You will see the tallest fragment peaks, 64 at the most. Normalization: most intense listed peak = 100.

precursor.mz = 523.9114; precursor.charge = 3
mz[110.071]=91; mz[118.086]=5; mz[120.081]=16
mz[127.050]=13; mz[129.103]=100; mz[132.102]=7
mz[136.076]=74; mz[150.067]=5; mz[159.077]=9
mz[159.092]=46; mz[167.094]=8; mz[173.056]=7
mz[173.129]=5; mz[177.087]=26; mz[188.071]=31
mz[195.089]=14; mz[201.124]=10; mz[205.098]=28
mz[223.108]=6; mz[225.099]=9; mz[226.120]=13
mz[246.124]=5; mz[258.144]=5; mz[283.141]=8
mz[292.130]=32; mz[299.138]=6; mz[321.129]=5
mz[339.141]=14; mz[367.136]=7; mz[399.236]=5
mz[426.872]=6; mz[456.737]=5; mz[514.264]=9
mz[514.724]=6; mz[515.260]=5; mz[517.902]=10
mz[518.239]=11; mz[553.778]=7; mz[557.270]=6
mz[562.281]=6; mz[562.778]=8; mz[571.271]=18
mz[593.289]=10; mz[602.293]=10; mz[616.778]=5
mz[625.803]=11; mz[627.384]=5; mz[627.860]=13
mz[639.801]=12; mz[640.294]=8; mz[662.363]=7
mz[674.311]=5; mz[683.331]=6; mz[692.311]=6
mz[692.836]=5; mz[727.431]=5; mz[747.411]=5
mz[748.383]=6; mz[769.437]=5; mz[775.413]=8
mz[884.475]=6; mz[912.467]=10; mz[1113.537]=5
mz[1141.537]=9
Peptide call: GDGHSYSPRAIHSW (confidence 90%)
Modifications: none; Formula: C69H96N22O21; Theoretical neutral mass: 1568.7120 Da; Error: +0.2 ppm; Cleavages seen: 6 of 13; Source protein: Proteasome subunit beta type-4 (PSMB4, P28070); Protein's organism: Homo sapiens; Order not fixed by the main ion series: G1-D2, G3-H4, S5-A10
Matched peaks: 110.071 immonium H; 136.076 immonium Y; 159.092 immonium W; 167.094 internal GH-CO; 173.056 b2; 195.089 internal GH; 205.098 y1; 225.099 internal HS; 292.130 y2; 339.141 a4; 367.136 b4; 514.724 b10^2; 517.902 parent-H2O^3; 518.239 parent-NH3^3; 571.271 b11^2; 593.289 y10-H2O^2; 602.293 y10^2; 639.801 b12^2; 674.311 b13-H2O^2; 683.331 b13^2; 1113.537 a11; 1141.537 b11

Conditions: Species listed for the study: Escherichia coli and Homo sapiens. Digestion: none; peptides measured without protease treatment. Which instrument and fragmentation? Orbitrap Exploris 480 and HCD.